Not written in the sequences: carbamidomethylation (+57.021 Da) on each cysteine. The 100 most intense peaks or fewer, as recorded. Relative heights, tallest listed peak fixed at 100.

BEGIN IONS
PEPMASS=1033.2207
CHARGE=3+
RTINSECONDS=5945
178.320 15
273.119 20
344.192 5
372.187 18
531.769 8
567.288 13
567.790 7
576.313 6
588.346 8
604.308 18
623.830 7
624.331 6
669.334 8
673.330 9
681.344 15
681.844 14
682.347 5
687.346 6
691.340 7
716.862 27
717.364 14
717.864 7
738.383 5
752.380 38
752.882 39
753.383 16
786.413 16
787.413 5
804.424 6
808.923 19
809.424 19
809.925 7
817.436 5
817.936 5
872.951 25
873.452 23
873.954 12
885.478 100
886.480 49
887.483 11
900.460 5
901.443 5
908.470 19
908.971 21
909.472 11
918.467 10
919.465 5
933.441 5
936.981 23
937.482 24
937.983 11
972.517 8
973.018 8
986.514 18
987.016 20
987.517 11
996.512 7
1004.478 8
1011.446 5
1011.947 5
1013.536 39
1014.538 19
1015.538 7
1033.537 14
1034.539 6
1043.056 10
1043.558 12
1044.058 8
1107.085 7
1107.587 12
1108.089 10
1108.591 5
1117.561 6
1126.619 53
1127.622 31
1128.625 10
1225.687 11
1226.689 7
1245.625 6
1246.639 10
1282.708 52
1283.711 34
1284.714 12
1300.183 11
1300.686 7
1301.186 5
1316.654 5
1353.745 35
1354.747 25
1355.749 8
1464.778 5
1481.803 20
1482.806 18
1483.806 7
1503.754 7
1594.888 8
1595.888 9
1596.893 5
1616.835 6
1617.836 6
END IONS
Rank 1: SGQVKPAAGEHAIDAALQAGVLQPAEAQTLR
Posterior probability: 0.99
Modified residues: none | Molecular formula: C133H221N41O44 | Intensity explained: 83% | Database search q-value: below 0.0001 | Measured neutral mass: 3096.640 Da | Residues the ladder does not order: S1-Q3, K5-H11, P24-E26, A27-R31
Annotated peaks: 273.119: b(3) | 344.192: a(4) | 372.187: b(4) | 531.769: b(11)(2+) | 567.288: b(12)(2+) | 567.790: b(12)(2+)+i | 588.346: y(5) | 623.830: b(13)(2+) | 624.331: b(13)(2+)+i | 681.344: b(14)(2+) | 681.844: b(14)(2+)+i | 682.347: b(14)(2+)+2i | 716.862: b(15)(2+) | 717.364: b(15)(2+)+i | 717.864: b(15)(2+)+2i | 752.380: b(16)(2+) | 752.882: b(16)(2+)+i | 753.383: b(16)(2+)+2i | 808.923: b(17)(2+) | 809.424: b(17)(2+)+i | 809.925: b(17)(2+)+2i | 872.951: b(18)(2+) | 873.452: b(18)(2+)+i | 873.954: b(18)(2+)+2i | 885.478: y(8) | 886.480: y(8)+i | 887.483: y(8)+2i | 908.470: b(19)(2+) | 908.971: b(19)(2+)+i | 909.472: b(19)(2+)+2i | 936.981: b(20)(2+) | 937.482: b(20)(2+)+i | 937.983: b(20)(2+)+2i | 986.514: b(21)(2+) | 987.016: b(21)(2+)+i | 987.517: b(21)(2+)+2i | 996.512: y(9)-17 | 1013.536: y(9) | 1014.538: y(9)+i | 1015.538: y(9)+2i | 1043.056: b(22)(2+) | 1043.558: b(22)(2+)+i | 1044.058: b(22)(2+)+2i | 1107.085: b(23)(2+) | 1107.587: b(23)(2+)+i | 1108.089: b(23)(2+)+2i | 1108.591: b(23)(2+)+3i | 1126.619: y(10) | 1127.622: y(10)+i | 1128.625: y(10)+2i | 1225.687: y(11) | 1226.689: y(11)+i | 1282.708: y(12) | 1283.711: y(12)+i | 1284.714: y(12)+2i | 1353.745: y(13) | 1354.747: y(13)+i | 1355.749: y(13)+2i | 1464.778: y(14)-17 | 1481.803: y(14) | 1482.806: y(14)+i | 1483.806: y(14)+2i | 1503.754: b(16) | 1594.888: y(15) | 1595.888: y(15)+i | 1596.893: y(15)+2i | 1616.835: b(17) | 1617.836: b(17)+i

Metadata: Experimental condition: organism: Homo sapiens; method: Orbitrap Fusion Lumos, trypsin digest, EThcD. Proteins were cut into peptides with trypsin. Dissociation method: HCD.